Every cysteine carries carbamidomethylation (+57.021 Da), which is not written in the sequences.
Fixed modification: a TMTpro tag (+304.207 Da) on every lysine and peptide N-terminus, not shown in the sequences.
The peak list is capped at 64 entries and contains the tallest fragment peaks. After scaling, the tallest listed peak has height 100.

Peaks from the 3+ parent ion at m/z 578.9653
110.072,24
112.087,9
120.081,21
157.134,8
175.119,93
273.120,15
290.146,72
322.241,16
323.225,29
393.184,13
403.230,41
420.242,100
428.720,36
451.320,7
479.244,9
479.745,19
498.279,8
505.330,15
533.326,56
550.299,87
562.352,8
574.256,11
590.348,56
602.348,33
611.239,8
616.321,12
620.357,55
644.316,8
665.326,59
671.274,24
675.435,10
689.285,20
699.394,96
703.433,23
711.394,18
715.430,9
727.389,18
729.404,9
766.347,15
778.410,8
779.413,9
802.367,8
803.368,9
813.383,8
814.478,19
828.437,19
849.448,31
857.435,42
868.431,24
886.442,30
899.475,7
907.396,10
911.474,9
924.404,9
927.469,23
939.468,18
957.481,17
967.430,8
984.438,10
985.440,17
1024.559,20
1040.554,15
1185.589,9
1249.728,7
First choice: DISIEALDFIDR plus an aluminium ion in place of three protons (+23.958 Da), site not determined, 0.90
Protein: Titin (TTN, A0A9F5I8Y1); Location: 30767-30778; Organism: Python bivittatus
Assigned peaks:
112.09	imm(R-NH3)
120.08	imm(F)
175.12	y1
273.12	y2-NH3
290.15	y2
403.23	y3
420.24	b1
505.33	a2
533.33	b2
550.30	y4
602.35	b3-H2O
620.36	b3
665.33	y5
715.43	b4-H2O
778.41	y6
849.45	y7
868.43	b5-H2O
886.44	b5
939.47	b6-H2O
957.48	b6
984.44	y8-H2O
1185.59	b8

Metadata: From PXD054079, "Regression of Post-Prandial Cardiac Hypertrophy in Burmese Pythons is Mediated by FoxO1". Sample from Python bivittatus. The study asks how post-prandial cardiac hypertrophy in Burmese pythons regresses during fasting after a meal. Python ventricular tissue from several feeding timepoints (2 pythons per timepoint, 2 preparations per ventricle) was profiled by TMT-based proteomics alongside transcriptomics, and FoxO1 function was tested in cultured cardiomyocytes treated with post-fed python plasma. Sample conditions: material: heart ventricle tissue; mixed: pooled feeding timepoints (TMT multiplex). Peptides were generated by digestion with trypsin. The instrument used was Q Exactive HF-X. Note that fragments of known charge are reported as if singly charged.